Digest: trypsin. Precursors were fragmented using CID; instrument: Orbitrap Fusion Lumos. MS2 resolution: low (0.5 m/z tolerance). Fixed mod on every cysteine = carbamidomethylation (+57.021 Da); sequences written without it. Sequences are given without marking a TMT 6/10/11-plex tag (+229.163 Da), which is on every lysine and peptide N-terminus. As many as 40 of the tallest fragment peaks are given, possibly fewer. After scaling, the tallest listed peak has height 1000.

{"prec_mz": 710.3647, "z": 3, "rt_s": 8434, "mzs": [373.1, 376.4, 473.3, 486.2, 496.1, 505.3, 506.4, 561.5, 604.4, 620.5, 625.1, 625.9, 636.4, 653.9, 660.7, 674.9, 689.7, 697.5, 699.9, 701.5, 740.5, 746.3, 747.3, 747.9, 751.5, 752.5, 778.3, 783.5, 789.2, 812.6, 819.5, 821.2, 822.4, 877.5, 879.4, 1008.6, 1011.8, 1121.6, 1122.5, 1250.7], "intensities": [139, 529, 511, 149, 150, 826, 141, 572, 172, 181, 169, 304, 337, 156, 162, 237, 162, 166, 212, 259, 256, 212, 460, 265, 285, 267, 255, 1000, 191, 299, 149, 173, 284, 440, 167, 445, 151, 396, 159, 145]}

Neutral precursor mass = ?
Neutral mass: 2128.072 Da; formula: (m/z − 1.00728) × 3.

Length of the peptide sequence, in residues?
13 residues.

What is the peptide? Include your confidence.
GLMYQWIEQDMEK
Posterior probability: 0.99

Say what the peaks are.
{"y1": 376.4, "b6-H2O^2 or y6-H2O^2": 496.1, "y7^2 or b7^2": 561.5, "b8^2": 625.9, "y3": 636.4, "b10^2": 747.3, "y4": 751.5, "b5": 822.4, "b12^2": 877.5, "y5": 879.4, "y6 or b6": 1008.6, "y7": 1121.6, "y7 13C": 1122.5, "b8": 1250.7}

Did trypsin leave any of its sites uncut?
No missed cleavages.

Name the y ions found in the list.
y1, y3, y4, y5 and y7.